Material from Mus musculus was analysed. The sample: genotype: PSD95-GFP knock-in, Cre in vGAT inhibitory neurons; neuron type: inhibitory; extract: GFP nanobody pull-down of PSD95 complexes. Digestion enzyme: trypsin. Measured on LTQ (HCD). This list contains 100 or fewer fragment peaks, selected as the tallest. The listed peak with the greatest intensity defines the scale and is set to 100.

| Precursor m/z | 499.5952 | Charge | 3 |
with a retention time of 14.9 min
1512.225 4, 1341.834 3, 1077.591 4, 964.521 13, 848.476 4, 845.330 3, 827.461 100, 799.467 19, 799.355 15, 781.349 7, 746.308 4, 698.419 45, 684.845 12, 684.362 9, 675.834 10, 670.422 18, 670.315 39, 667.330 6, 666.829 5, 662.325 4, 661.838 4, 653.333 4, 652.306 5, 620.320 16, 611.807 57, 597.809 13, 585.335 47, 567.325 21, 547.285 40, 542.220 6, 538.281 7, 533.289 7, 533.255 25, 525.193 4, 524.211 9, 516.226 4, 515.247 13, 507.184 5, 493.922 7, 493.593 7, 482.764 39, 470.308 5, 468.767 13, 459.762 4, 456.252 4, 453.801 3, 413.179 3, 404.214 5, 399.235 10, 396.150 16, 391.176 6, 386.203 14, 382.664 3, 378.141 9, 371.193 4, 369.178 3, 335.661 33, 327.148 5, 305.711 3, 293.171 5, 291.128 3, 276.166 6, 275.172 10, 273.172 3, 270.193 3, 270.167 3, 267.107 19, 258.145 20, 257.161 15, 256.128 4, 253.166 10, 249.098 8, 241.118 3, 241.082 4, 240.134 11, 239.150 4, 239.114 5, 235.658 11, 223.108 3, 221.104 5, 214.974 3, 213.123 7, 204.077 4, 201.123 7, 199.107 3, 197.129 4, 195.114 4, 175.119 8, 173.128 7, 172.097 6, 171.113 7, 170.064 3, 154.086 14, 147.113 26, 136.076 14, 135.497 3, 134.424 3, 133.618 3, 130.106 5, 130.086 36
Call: LREVSLEHEEQK
P(correct): 99%
Mods: none
Elemental formula: C63H105N19O23
Mass error: +0.5 ppm
Share of listed intensity explained: 73%
Protein match: Citron Rho-interacting kinase (Cit, P49025)
Order not fixed by the main ion series: L1-R2, V4-S5
Peak assignments:
827.46 b7
611.81 b10++
585.34 b5
698.42 b6
547.29 b9++
670.32 y5
482.76 b8++
130.09 y1-NH3
335.66 y5++
147.11 y1
533.26 y4
567.33 b5-H2O
258.15 y2-NH3
267.11 int. EH
799.47 a7
670.42 a6
396.15 int. EHE
799.36 y6
257.16 y2-H2O
386.20 y3-H2O
515.25 y4-H2O
964.52 b8
675.83 b11++
253.17 b2-NH3
399.24 b3
275.17 y2
524.21 int. HEEQ
378.14 int. EHE-H2O
249.10 int. EH-H2O
493.92 p-NH3+++
201.12 int. SL
538.28 b9-H2O++
173.13 int. SL-CO
781.35 y6-H2O
493.59 p-H2O+++
391.18 y6-H2O++
667.33 b11-H2O++ M+1
327.15 y5-NH3++
293.17 b5++
652.31 y5-H2O
666.83 b11-H2O++
239.11 int. EH-CO
404.21 y3
516.23 y4-NH3
525.19 int. EHEE
270.19 b2